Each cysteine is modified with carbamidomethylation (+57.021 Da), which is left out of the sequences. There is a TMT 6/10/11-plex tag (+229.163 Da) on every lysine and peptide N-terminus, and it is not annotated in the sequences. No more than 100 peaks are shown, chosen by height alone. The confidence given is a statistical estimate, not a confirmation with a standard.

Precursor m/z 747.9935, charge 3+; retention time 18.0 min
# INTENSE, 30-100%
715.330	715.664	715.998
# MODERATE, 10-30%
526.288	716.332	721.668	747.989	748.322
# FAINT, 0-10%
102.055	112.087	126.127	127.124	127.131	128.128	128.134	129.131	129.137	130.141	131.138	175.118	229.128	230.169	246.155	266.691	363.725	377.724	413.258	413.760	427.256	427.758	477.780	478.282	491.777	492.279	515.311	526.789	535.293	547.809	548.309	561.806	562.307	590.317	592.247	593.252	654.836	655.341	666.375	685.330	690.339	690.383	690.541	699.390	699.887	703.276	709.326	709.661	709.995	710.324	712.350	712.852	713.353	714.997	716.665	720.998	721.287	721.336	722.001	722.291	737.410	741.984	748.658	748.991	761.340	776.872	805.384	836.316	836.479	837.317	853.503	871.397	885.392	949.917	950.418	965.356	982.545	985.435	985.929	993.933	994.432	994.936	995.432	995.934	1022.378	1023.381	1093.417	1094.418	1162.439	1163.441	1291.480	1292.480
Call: ERPAAVES[Phospho]AGEDEGCEAR
Assignment confidence: 99%
Next best: none
Modifications: phosphorylation on S8 | Calculated mass: 2240.9572 Da | Matched intensity: 82% | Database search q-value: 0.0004 | Source protein: Rho family-interacting cell polarization regulator 1 isoform X1 (ripor1, A0A8M9PM75) | Species: Danio rerio | Measured neutral mass: 2240.959 Da
Annotated peaks: E immonium 102.055; R-NH3 immonium 112.087; reporter 126.127; reporter 127.124; reporter 127.131; reporter 128.128; reporter 128.134; reporter 129.131; reporter 129.137; reporter 130.141; reporter 131.138; y_1 175.118; y_2-NH3 229.128; cleaved tag 230.169; y_2 246.155; b_5++ 377.724; b_6++ 427.256; b_6++ isotope 427.758; b_7++ 491.777; b_7++ isotope 492.279; b_2 515.311; b_8-H3PO4++ 526.288; b_8-H3PO4++ isotope 526.789; b_9-H3PO4++ 561.806; b_9-H3PO4++ isotope 562.307; b_10-H3PO4++ 590.317; y_5 592.247; y_5 isotope 593.252; b_11-H3PO4++ 654.836; b_11-H3PO4++ isotope 655.341; b_4-NH3 666.375; y_6-H2O 703.276; b_12-H3PO4++ 712.350; b_12-H3PO4++ isotope 712.852; b_12-H3PO4++ 2nd isotope 713.353; precursor-H3PO4+++ 715.330; precursor-H3PO4+++ isotope 715.664; precursor-H3PO4+++ 2nd isotope 715.998; precursor-H3PO4+++ 3rd isotope 716.332; y_6 721.287; b_5-NH3 737.410; precursor-H2O+++ 741.984; precursor+++ 747.989; precursor+++ isotope 748.322; precursor+++ 2nd isotope 748.658; precursor+++ 3rd isotope 748.991; b_12++ 761.340; b_13-H3PO4++ 776.872; b_14-H3PO4++ 805.384; y_7 836.316; b_6-NH3 836.479; y_7 isotope 837.317; b_6 853.503; b_15-H3PO4++ 885.392; b_16-H3PO4++ 949.917; b_16-H3PO4++ isotope 950.418; y_8 965.356; b_7 982.545; b_17-H3PO4++ 985.435; b_17-H3PO4++ isotope 985.929; y_9 1022.378; y_9 isotope 1023.381; y_10 1093.417; y_10 isotope 1094.418; y_11-H3PO4 1162.439; y_11-H3PO4 isotope 1163.441; y_12-H3PO4 1291.480; y_12-H3PO4 isotope 1292.480

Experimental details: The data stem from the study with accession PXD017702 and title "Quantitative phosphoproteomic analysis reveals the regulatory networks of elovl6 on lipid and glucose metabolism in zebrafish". The sample comes from Danio rerio. Recorded for this sample: material: liver; extract: IMAC phosphopeptide enrichment; tmt mix: wild type and elovl6 knockout livers. The peptides come from proteins digested with trypsin. Fragmentation was carried out by HCD, with Q Exactive Plus as the instrument.